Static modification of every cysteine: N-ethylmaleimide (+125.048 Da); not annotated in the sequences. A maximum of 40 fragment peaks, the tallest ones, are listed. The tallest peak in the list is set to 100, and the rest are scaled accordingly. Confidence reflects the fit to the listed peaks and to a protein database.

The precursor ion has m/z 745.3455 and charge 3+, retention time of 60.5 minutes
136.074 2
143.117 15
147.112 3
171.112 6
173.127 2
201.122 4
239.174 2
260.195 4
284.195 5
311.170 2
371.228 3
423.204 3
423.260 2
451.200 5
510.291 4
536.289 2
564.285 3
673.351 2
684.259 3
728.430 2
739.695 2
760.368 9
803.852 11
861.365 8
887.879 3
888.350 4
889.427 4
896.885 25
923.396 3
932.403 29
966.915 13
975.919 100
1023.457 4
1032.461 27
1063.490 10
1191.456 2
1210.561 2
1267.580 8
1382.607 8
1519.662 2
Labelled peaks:
ion	m/z
y1	147.112
y2	260.195
y3	423.260
y4	510.291
y5	673.351
y7	889.427
y9	1063.490
y10	1210.561
y11	1267.580
y12	1382.607
y13	1519.662
y14²⁺	803.852
y15²⁺	861.365
y16²⁺	896.885
y17²⁺	932.403
y18²⁺	975.919
y19²⁺	1032.461
b2	171.112
b3	284.195
b4	371.228
y16-H2O²⁺	887.879
y17-H2O²⁺	923.396
y18-H2O²⁺	966.915
y19-H2O²⁺	1023.457
a2	143.117
int. IS-CO	173.127
int. IS	201.122
imm Y	136.074
Proposed sequence: GLISAADSHDGFSSESYSYLK [very high, 99%]
Modified residues: none; Chemical formula: C98H144N24O36; Mass error: -1.3 ppm; Cleavages seen: 17 of 20; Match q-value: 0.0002; Order taken from the database: G1-L2, E15-S16

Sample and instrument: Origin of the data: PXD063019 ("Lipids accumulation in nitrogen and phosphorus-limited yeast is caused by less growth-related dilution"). Species in the dataset: Yarrowia lipolytica and Rhodotorula toruloides. Conditions of this sample: strain: IFO0880; material: cells; method: label-free data-dependent acquisition, Orbitrap Fusion Lumos. Digestion was done with trypsin. The method of fragmentation was HCD.